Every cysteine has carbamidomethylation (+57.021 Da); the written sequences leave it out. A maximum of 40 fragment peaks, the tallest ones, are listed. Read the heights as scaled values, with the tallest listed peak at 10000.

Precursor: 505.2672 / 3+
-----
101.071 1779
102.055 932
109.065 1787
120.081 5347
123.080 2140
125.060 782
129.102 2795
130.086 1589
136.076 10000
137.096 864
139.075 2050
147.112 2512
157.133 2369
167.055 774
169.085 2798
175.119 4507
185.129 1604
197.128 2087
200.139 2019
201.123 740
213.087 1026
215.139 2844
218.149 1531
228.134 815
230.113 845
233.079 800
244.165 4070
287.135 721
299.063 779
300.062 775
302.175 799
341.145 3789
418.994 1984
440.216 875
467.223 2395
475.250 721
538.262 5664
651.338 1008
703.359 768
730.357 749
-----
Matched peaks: 175.119 is y1 | 467.223 is y3 | 538.262 is y4 | 651.338 is y5 | 185.129 is b2 | 287.135 is y2-NH3 | 157.133 is a2 | 102.055 is imm E | 136.076 is imm Y
Best match: LALTTAEYLAYER (90%)
Modifications: none
Formula: C69H108N16O22
Explained intensity: 35%
Cleavages seen: 5 of 12
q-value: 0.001
Order taken from the database: L1-A2, L3-Y8, Y11-E12

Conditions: The sample was sourced from Phaeodactylum tricornutum. Proteins were cut into peptides with trypsin. The spectra come from Q Exactive HF, and fragmentation was by HCD.